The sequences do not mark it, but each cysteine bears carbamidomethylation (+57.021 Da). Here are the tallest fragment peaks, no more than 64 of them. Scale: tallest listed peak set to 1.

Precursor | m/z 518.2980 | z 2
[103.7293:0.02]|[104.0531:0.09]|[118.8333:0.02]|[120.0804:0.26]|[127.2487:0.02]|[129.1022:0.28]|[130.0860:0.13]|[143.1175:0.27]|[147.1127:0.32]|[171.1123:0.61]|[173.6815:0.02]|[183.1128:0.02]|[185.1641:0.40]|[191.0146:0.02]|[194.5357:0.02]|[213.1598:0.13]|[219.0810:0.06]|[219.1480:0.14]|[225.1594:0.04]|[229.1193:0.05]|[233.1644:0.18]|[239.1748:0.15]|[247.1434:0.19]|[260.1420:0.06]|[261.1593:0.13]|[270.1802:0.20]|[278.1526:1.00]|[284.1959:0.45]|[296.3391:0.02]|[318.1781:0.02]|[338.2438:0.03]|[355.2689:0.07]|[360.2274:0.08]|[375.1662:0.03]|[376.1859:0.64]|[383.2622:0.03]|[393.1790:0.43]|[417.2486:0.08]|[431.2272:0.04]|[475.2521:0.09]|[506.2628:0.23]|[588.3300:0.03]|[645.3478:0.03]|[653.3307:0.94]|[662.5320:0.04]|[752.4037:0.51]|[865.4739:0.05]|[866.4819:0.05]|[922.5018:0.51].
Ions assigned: 147.1127 -> y1 +K, 278.1526 -> y2 +M, 393.1790 -> y3 +D, 506.2628 -> y4 +L, 653.3307 -> y5 +F, 752.4037 -> y6 +V, 922.5018 -> y8 +GL, 171.1123 -> b2 +LG, 284.1959 -> b3 +L, 383.2622 -> b4 +V, 129.1022 -> y1-H2O, 130.0860 -> y1-NH3, 260.1420 -> y2-H2O, 375.1662 -> y3-H2O, 143.1175 -> a2, 355.2689 -> a4, 185.1641 -> int(LV-CO), 213.1598 -> int(LV), 219.1480 -> int(VF-CO), 229.1193 -> int(LD), 233.1644 -> int(FL-CO), 247.1434 -> int(VF), 261.1593 -> int(FL), 270.1802 -> int(GLV), 360.2274 -> int(LVF), 376.1859 -> int(FLD), 417.2486 -> int(GLVF), 475.2521 -> int(VFLD), 104.0531 -> imm M, 120.0804 -> imm F
Likeliest peptide: LGLVFLDMK (99%)
Modifications: none | Elemental formula: C49H82N10O12S | Calculated monoisotopic mass: 1034.5834 Da | Precursor error: -1.9 ppm | Share of listed intensity explained: 92%

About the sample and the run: Protease for the digest: trypsin. Acquisition instrument: Q Exactive. These are deconvoluted peaks, so an ion of higher charge, the precursor included, can appear at its 1+ m/z.